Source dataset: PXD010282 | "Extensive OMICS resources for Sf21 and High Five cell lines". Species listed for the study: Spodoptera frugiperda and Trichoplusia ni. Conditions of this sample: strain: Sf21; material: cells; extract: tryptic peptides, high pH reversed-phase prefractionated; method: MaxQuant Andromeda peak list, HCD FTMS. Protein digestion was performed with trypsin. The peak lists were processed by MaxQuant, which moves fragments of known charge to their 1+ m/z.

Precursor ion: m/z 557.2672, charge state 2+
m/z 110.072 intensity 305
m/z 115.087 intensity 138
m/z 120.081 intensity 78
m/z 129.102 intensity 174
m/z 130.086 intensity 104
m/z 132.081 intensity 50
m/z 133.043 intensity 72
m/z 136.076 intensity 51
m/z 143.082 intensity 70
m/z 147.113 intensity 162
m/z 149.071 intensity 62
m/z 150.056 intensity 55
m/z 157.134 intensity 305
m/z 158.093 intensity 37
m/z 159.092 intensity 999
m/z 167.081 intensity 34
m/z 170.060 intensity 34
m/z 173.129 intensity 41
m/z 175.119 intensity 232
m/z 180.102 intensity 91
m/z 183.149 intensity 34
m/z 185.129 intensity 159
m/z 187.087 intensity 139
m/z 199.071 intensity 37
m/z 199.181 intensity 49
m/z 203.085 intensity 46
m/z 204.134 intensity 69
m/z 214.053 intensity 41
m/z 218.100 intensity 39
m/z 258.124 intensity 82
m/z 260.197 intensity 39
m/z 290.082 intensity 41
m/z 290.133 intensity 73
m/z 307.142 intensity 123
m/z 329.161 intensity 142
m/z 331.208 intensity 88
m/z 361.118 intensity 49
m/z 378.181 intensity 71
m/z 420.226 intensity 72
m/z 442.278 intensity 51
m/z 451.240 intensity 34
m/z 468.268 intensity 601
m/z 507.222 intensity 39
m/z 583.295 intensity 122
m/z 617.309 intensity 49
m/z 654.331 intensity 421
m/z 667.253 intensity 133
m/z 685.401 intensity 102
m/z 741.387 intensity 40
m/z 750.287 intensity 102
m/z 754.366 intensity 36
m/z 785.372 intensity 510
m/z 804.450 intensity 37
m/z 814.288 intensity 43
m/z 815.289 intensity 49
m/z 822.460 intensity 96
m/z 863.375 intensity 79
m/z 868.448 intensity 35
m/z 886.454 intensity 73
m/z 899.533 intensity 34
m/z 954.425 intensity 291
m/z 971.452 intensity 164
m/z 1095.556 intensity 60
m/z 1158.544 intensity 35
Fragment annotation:
ion	m/z
imm. H	110.072
a2	115.087
b2	143.082
y1-17	158.093
imm. W	159.092
y1	175.119
internal MA	203.085
internal AW	258.124
b3	329.161
y3	331.208
y4-17	451.240
y4	468.268
y5	583.295
y6	654.331
y7	785.372
y8-17	954.425
y8	971.452
Possible peptides:
* AAWMADHGVR 99%
Mods: none | Chemical formula: C48H72N16O13S | Theoretical neutral mass: 1112.5185 Da | Error: +1.2 ppm | Backbone bonds with an ion: 7 of 9 | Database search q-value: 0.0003 | Precursor neutral mass: 1112.520 Da | Residues the ladder does not order: G8-V9